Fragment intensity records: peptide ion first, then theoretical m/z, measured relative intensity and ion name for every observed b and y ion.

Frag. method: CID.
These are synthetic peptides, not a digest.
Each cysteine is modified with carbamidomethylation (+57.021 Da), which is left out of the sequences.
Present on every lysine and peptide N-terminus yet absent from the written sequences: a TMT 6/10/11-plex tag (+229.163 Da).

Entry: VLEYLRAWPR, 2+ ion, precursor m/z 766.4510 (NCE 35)
272.172 5 y2
329.239 12 b1
343.198 25 y5(2+)
442.323 9 b2
458.251 6 y3
481.272 3 y7(2+)
502.311 3 b6(2+)
529.288 17 y4
537.829 2 b7(2+)
545.793 1 y8(2+)
571.365 25 b3
602.335 7 y9(2+)
630.869 25 b8(2+)
679.395 26 b9(2+)
685.389 3 y5
734.429 100 b4
798.473 3 y6
847.513 6 b5
961.537 22 y7
1003.614 10 b6
1074.651 8 b7
1090.579 11 y8
1203.663 14 y9
1260.730 12 b8
1357.783 12 b9

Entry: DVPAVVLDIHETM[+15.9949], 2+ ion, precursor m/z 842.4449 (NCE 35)
267.101 1 y2
345.197 6 b1
444.266 100 b2
533.202 6 y4
541.318 1 b3
612.355 6 b4
620.816 1 y11(2+)
644.877 22 b10(2+)
646.286 13 y5
670.350 1 y12(2+)
709.398 54 b11(2+)
711.424 29 b5
759.922 27 b12(2+)
761.313 5 y6
810.492 50 b6
923.576 5 b7
973.466 1 y8
1038.603 33 b8
1151.687 15 b9
1240.624 5 y11
1288.746 3 b10

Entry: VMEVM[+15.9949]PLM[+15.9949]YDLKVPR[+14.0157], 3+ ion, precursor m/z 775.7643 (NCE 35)
286.187 6 y2
329.239 9 b1
371.760 3 y4(2+)
385.256 4 y3
428.303 100 y5(2+)
460.279 6 b2
485.816 5 y6(2+)
567.348 5 y7(2+)
589.322 10 b3
640.865 10 y8(2+)
688.390 9 b4
697.407 7 y9(2+)
742.514 14 y4
745.934 36 y10(2+)
819.451 2 y11(2+)
835.426 28 b5
855.598 5 y5
868.986 9 y12(2+)
932.478 2 b6
933.507 3 y13(2+)
970.625 6 y6
999.027 20 y14(2+)
1020.553 39 b13(2+)
1045.562 10 b7
1133.688 5 y7
1192.598 2 b8
1280.723 2 y8
1393.807 7 y9
1470.688 10 b10
1490.860 2 y10

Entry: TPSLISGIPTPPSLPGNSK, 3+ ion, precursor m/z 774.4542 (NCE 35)
366.216 4 y5(2+)
376.276 3 y1
563.327 51 y9(2+)
628.387 4 b4
662.377 100 y11(2+)
718.919 1 y12(2+)
731.425 19 y5
741.471 3 b5
790.946 2 y14(2+)
828.503 2 b6
844.509 2 y6
885.524 14 b7
998.608 64 b8
1028.594 4 y8
1125.646 9 y9
1196.709 12 b10
1226.694 1 y10
1323.747 11 y11
1390.814 2 b12

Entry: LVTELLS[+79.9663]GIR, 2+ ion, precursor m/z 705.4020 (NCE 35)
288.203 7 y2
313.157 2 y5(2+)
343.254 30 b1
345.224 62 y3
369.699 3 y6(2+)
434.220 5 y7(2+)
442.323 25 b2
484.744 2 y8(2+)
512.223 25 y4
534.278 1 y9(2+)
543.370 13 b3
625.307 20 y5
672.413 100 b4
738.391 20 y6
785.497 23 b5
867.434 4 y7
898.581 34 b6
968.481 52 y8
1065.579 6 b7
1067.550 9 y9
1122.601 4 b8
1235.685 18 b9

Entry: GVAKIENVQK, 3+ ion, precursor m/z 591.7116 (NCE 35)
188.642 2 y1(2+)
287.192 6 b1
302.205 2 y3(2+)
359.226 7 y4(2+)
376.276 48 y1
386.260 15 b2
407.781 28 b4(2+)
423.748 2 y5(2+)
457.297 8 b3
464.323 20 b5(2+)
480.290 3 y6(2+)
504.334 40 y2
528.845 100 b6(2+)
603.403 20 y3
635.400 35 b8(2+)
658.919 12 y7(2+)
694.437 42 y8(2+)
699.429 40 b9(2+)
717.446 40 y4
743.971 9 y9(2+)
814.555 7 b4
846.488 20 y5
927.639 2 b5
959.572 9 y6
1056.682 3 b6
1170.725 1 b7
1269.793 3 b8
1387.867 2 y8